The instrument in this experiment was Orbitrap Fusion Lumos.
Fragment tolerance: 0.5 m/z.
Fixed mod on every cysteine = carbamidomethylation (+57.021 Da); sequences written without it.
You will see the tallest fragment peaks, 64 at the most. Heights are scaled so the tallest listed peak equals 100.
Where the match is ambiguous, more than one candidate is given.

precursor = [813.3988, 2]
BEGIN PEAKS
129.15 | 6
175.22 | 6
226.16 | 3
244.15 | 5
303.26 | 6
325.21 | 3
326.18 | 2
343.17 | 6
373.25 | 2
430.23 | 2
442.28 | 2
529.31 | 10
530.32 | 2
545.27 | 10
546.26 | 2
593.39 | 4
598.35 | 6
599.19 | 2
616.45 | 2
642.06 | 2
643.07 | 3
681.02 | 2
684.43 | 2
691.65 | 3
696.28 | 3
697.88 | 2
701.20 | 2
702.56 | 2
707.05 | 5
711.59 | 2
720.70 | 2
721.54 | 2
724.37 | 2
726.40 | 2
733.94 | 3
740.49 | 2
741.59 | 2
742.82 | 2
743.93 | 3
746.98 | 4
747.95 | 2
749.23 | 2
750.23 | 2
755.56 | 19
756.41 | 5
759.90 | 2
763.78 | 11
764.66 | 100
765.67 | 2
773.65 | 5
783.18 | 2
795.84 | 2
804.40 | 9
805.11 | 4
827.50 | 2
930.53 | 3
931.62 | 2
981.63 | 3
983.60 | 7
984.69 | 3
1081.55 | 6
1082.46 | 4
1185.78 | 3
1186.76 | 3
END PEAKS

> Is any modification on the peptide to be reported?
Yes. What should be reported: phosphorylation on T3.

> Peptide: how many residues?
The peptide is 12 residues long.

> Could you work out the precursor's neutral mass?
The neutral mass is 1624.783 Da, from (m/z − 1.00728) × 2.

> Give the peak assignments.
175.22: y1 +R, 1185.78: y9, 593.39: y9^2, 981.63: y8-H2O, 343.17: b3-H3PO4, 529.31: b4-H3PO4, 764.66: p-H3PO4^2, 804.40: p-H2O^2, 530.32: b4-H3PO4+i

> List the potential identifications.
{"KMT(ph)WNQLLQLDR": 0.98}

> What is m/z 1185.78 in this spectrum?
m/z 1185.78: y9, the last 9 residues (WNQLLQLDR), charge 1+.